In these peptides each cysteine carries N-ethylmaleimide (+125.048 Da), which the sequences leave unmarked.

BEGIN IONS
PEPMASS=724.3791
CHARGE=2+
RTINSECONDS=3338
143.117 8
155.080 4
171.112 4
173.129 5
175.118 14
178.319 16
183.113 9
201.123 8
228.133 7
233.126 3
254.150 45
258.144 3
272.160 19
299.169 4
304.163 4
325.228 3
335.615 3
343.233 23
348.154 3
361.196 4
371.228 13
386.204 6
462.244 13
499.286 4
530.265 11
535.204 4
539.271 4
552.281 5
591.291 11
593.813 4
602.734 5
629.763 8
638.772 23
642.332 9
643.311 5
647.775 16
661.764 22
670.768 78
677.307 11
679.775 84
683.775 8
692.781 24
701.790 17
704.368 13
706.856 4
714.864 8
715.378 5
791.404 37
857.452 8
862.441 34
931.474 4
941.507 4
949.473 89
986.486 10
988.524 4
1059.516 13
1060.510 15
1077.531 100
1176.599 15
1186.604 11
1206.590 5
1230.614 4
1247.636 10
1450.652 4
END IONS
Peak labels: 175.118 -> y1, 361.196 -> y2, 462.244 -> y3, 591.291 -> y4, 704.368 -> y5, 791.404 -> y6, 862.441 -> y7, 949.473 -> y8, 1077.531 -> y9, 539.271 -> y9²⁺, 1176.599 -> y10, 1247.636 -> y11, 201.123 -> b2, 272.160 -> b3, 371.228 -> b4, 499.286 -> b5, 1059.516 -> y9-H2O, 1060.510 -> y9-NH3, 530.265 -> y9-H2O²⁺, 1230.614 -> y11-NH3, 183.113 -> b2-H2O, 254.150 -> b3-H2O, 173.129 -> a2, 343.233 -> a4, 715.378 -> parent-H2O²⁺, 143.117 -> internal-AV-CO, 171.112 -> internal-AV, 228.133 -> internal-VQ, 258.144 -> internal-SAV, 299.169 -> internal-AVQ, 386.204 -> internal-SAVQ
Sequences that fit: {"LSAVQSASLETWR": "high"}
Mass error: -2.1 ppm
Matched intensity: 57%
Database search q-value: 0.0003
Protein: Conserved oligomeric Golgi complex subunit 1 (FGENESH: predicted gene_7.288, A0A0K3CHF3)
Residues: 761-773
Species: Rhodotorula toruloides
Observed mass: 1446.744 Da

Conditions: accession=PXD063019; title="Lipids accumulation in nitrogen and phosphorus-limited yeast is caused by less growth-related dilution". Species listed for the study: Yarrowia lipolytica and Rhodotorula toruloides. Conditions of this sample: strain: IFO0880; material: cells; method: label-free data-dependent acquisition, Orbitrap Fusion Lumos. Proteins were proteolysed with trypsin. Spectra were acquired by HCD fragmentation.